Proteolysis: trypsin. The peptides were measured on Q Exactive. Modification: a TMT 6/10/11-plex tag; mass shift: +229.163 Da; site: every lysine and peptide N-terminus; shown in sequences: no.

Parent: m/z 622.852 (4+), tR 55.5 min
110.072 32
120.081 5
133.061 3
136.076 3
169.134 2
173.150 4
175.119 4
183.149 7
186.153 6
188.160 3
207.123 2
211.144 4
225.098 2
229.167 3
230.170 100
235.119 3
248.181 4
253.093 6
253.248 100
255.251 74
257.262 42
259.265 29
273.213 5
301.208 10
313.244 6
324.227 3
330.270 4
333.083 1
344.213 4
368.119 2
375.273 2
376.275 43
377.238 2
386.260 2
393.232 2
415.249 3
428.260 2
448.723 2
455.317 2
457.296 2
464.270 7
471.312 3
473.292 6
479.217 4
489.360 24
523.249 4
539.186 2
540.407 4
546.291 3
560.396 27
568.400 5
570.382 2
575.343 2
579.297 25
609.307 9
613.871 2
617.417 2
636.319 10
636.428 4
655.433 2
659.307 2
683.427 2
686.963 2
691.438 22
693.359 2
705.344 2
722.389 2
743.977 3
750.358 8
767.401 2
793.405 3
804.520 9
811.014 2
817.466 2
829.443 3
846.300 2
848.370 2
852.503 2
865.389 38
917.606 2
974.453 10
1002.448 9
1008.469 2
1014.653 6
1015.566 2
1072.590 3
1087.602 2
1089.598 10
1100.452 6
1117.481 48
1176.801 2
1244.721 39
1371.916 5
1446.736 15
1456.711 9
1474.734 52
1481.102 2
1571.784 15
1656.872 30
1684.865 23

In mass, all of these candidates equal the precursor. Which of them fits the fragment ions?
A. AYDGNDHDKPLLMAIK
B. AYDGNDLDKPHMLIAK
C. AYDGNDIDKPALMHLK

Answer: A, AYDGNDHDKPLLMAIK. The number of matched b and y ions is 20 for A, 10 for B and 8 for C.

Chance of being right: 99%
Fragment matches:
- 230.170: intact tag
- 1474.734: b9
- 1117.481: b8
- 376.275: y1
- 865.389: b6
- 110.072: H immonium
- 1656.872: a11
- 560.396: y3
- 579.297: b3
- 489.360: y2
- 1684.865: b11
- 691.438: y4
- 1446.736: a9
- 1571.784: b10
- 974.453: a7
- 301.208: b1
- 636.319: b4
- 1002.448: b7
- 1456.711: b9-H2O
- 804.520: y5
- 750.358: b5
- 183.149: PL-CO internal
- 464.270: b2
- 1014.653: y7
- 253.093: DH internal
- 473.292: DK internal
- 1100.452: b8-NH3
- 273.213: a1
- 1371.916: y8
- 568.400: KPL internal
- 211.144: PL internal
- 136.076: Y immonium
- 743.977: y9^2
- 324.227: PLL internal
- 683.427: DKPL internal
- 455.317: KP internal
- 917.606: y6
- 225.098: DH-CO internal
- 848.370: b6-NH3
- 368.119: DHD internal